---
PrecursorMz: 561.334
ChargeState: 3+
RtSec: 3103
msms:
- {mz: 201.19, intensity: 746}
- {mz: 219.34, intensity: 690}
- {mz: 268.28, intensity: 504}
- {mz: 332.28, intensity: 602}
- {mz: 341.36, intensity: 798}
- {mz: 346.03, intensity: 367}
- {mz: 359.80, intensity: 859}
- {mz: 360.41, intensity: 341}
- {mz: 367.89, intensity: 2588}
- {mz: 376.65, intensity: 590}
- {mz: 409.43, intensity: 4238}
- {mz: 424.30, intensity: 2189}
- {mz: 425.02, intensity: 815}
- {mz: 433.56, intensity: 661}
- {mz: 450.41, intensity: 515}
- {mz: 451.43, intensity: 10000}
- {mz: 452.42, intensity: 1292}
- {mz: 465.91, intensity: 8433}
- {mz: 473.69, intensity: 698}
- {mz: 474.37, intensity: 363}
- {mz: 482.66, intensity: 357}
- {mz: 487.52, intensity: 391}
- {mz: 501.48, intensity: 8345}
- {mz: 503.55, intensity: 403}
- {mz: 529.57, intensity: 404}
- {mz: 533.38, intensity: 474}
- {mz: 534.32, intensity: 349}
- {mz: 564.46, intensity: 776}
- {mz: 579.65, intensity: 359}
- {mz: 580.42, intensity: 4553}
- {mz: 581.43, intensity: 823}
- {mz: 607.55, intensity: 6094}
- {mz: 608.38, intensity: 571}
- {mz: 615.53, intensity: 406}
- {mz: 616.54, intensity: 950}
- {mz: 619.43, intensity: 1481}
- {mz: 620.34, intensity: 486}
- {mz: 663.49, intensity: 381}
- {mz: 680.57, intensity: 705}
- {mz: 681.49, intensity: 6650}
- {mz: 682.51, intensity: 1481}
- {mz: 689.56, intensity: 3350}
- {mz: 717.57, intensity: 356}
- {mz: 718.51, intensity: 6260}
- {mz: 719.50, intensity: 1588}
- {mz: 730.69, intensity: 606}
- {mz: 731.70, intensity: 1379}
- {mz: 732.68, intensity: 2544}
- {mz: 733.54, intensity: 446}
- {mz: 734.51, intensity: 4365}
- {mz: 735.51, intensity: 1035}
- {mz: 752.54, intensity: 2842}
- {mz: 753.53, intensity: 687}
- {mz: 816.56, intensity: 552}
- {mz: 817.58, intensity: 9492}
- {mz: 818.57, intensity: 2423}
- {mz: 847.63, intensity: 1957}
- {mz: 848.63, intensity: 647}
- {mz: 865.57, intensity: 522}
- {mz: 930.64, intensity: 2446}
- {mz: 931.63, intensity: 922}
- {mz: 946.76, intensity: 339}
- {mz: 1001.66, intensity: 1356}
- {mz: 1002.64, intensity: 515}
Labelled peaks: y1 (451.43), y2 (580.42), y3 (681.49), y3^2+ (341.36), y4 (752.54), y5 (865.57), b4 (619.43), b5 (718.51), b5^2+ (359.80), b6 (817.58), b6^2+ (409.43), b7 (930.64), b7^2+ (465.91), b8 (1001.66), b8^2+ (501.48), b10^2+ (616.54), y3-H2O (663.49), y4-H2O (734.51), y5-H2O (847.63), y5-H2O^2+ (424.30), b10-H2O^2+ (607.55), y1 isotope (452.42), y2 isotope (581.43), b4 isotope (620.34), y3 isotope (682.51), b5 isotope (719.50), y4 isotope (753.53), b6 isotope (818.57), b7 isotope (931.63), b8 isotope (1002.64)
Best match: (itraq8)-AAN(deam)GVVLATEK(itraq8)
Confidence: 95%
Modifications: an iTRAQ 8-plex tag on the N-terminus, deamidation on N3 and an iTRAQ 8-plex tag on K11
Molecular formula: C60[13C]14H128N18[15N]2O23
Calculated mass: 1680.9872 Da
Bond coverage: 7 of 10
Neutral mass: 1680.980 Da

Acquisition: Sample source (organism): Rattus rattus. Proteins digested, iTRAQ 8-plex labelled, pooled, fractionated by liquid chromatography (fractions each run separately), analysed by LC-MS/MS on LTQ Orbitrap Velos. Sample details: material: INS-1E insulinoma cells; strain: INS-1E. The proteins underwent trypsin digestion. Fragment spectra were generated by CID and measured on LTQ Orbitrap Velos. Fragment masses are of low resolution, good to about 0.5 m/z.